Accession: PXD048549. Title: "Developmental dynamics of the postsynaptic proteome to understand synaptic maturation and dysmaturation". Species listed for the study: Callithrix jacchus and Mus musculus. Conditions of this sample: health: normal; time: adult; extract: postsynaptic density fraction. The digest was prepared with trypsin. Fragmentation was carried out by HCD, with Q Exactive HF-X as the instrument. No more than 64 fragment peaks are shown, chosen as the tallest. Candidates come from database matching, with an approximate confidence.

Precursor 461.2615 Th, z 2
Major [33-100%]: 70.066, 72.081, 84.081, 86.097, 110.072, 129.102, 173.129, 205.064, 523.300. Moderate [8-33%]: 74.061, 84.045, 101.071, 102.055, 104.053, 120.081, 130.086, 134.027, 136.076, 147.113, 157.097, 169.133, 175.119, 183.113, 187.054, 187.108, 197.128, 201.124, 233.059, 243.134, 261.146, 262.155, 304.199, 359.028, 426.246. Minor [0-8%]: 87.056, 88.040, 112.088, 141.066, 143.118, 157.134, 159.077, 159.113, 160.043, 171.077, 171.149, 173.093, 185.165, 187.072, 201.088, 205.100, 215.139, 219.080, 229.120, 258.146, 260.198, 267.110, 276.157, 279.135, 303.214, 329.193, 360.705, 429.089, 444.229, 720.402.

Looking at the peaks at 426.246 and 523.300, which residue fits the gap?
The interval measures 97.054 and matches proline (P), residue mass 97.053.

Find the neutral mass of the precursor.
Multiplying (m/z − 1.00728) by 2 gives a neutral mass of 920.508 Da.

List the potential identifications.
* TIPSPPPGR [0.98]

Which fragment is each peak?
86.097 imm. L/I, 70.066 imm. P, 523.300 y5, 175.119 y1, 74.061 a1, 426.246 y4, 197.128 b2-H2O, 262.155 y5^2, 215.139 b2, 329.193 y3, 112.088 imm. R-NH3

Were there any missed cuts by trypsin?
Missed cleavages: none.

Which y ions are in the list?
y1, y3, y4 and y5.